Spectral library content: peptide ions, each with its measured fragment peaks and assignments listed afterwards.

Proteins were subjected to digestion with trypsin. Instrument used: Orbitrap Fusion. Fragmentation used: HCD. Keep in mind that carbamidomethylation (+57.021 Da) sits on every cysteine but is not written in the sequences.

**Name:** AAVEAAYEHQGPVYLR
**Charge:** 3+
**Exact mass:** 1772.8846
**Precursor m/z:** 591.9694
m/z,Int.,Annotation
143.082,194,b2
143.118,82,
147.113,204,
171.113,58,
173.467,57,
175.119,76,y1
185.165,69,
186.124,265,
197.129,123,
201.123,183,
207.113,80,
214.119,59,
221.084,82,
227.175,89,
229.118,194,
237.123,545,
239.095,102,
242.150,141,b3
251.150,55,
260.197,271,
265.118,163,
272.124,81,internal-EAA
285.010,113,
299.062,114,
300.156,78,internal-AVE
333.167,116,
351.178,238,
355.070,1000,
371.193,92,b4
451.267,55,y3
464.262,63,
483.293,482,
485.759,98,
537.819,84,
541.278,85,y9-NH3++
581.335,115,
589.848,726,
631.320,104,y10++
647.389,52,y5
664.367,63,
666.838,186,y11++
691.388,69,
700.306,53,
702.357,395,y12++
704.409,204,y6
706.393,52,
715.433,154,
757.872,165,y13-H2O++
758.375,171,y13-H2O++ 13C
766.878,438,y13++
790.458,52,
793.408,145,
816.412,284,y14++
828.518,213,
833.451,173,
845.434,80,
919.497,161,
922.450,420,
958.518,103,
965.576,226,
970.509,224,
973.510,53,
1071.604,67,
1098.565,81,y9
END
Conf.: 99%

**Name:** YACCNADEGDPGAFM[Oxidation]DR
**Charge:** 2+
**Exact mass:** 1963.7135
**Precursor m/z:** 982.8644
m/z,Int.,Annotation
173.461,451,
175.118,177,y1
178.063,98,
204.086,67,
207.112,63,a2
217.081,57,
235.107,88,b2
288.202,46,
290.145,77,y2
321.067,102,
346.117,57,internal-CNA
356.156,39,
373.149,38,
373.182,54,y3-CH4SO
388.145,79,
390.234,77,
395.137,210,b3
405.123,43,
435.110,78,internal-CCN
437.178,55,y3
456.207,44,
464.160,45,
473.234,38,
503.279,69,
506.146,81,internal-ACCN
561.175,43,
584.247,140,y4
604.144,38,
621.170,81,
652.181,39,b5-NH3
663.885,83,
665.389,37,
695.223,44,
723.218,71,b6-NH3
740.250,50,b6
745.360,690,y7-CH4SO
750.211,52,
792.345,42,
809.358,1000,y7
909.428,41,
917.412,99,y9-CH4SO
965.466,44,
980.496,98,
980.598,56,
984.578,346,
995.458,65,
1046.453,94,y10-CH4SO
1082.490,105,
1110.449,119,y10
1111.005,58,
1161.471,81,y11-CH4SO
1183.537,105,
1225.473,79,y11
1226.477,90,y11 13C
1232.515,69,y12-CH4SO
1296.509,68,y12
1298.516,50,
1330.598,115,
1346.553,53,y13-CH4SO
1370.625,53,
1381.649,46,
1410.552,55,y13
1459.652,57,
1506.588,70,y14-CH4SO
END
Conf.: 99%

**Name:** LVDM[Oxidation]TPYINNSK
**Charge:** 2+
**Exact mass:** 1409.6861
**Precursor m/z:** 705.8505
m/z,Int.,Annotation
126.091,575,
129.102,360,y1-H2O
130.086,162,y1-NH3
136.076,356,imm. Y
147.112,331,y1
153.138,230,
171.113,95,
173.128,97,
175.119,216,
181.133,130,
182.044,112,
183.149,142,
185.164,943,a2
197.128,92,
201.123,92,
207.112,108,
209.128,156,
212.103,159,
213.159,242,b2
215.139,217,
216.097,122,
217.137,274,
233.164,155,
234.144,120,y2
235.107,96,
245.076,90,
245.131,118,
261.123,113,
263.069,344,
282.181,146,
324.155,450,
328.186,268,b3
343.124,128,
346.107,116,internal-DM[Oxidation]T-H2O
348.189,166,y3
353.218,108,
364.117,169,internal-DM[Oxidation]T
395.167,94,
445.204,105,y4-NH3
460.250,148,
462.230,309,y4
535.251,108,
575.313,181,y5
738.375,109,y6
745.334,177,
762.335,152,
774.408,225,
818.404,164,y7-NH3
835.428,1000,y7
839.441,281,
867.418,112,
876.399,103,
916.522,295,
936.474,237,y8
948.435,165,
949.447,173,
987.532,90,
1084.567,240,
1119.522,107,
1134.534,158,y10-CH4SO
1138.553,107,
1198.537,160,y10
1199.572,170,
1202.550,112,
END
Conf.: 99%